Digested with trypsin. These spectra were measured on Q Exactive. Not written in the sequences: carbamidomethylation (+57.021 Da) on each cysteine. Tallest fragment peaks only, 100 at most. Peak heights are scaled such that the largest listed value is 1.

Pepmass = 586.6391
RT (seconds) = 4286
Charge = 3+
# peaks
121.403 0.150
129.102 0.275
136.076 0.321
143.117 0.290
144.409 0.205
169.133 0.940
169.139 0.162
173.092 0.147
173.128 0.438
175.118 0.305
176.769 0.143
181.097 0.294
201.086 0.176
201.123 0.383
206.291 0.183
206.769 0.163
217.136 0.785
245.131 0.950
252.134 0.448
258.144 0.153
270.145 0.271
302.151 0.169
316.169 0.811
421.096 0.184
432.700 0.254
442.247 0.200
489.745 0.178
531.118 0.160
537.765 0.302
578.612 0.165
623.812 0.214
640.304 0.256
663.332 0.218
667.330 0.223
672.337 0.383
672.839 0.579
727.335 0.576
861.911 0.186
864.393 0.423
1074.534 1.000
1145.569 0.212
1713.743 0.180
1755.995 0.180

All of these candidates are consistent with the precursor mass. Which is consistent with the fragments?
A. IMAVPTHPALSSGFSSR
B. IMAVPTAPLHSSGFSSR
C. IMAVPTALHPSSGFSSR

B, that is, IMAVPTAPLHSSGFSSR. Number of matched b and y ions: 8 for A, 12 for B and 10 for C.

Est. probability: 99%
Ion assignments:
y1+	175.118
y6+	640.304
y7+	727.335
y8+	864.393
y8++	432.700
y10+	1074.534
y10++	537.765
y11+	1145.569
y12++	623.812
y13++	672.337
b2+	245.131
b3+	316.169
y13-H2O++	663.332
a2+	217.136
internal TA	173.092
internal PTA-H2O	252.134
internal PTA	270.145
internal MAV	302.151
y13++ isotope	672.839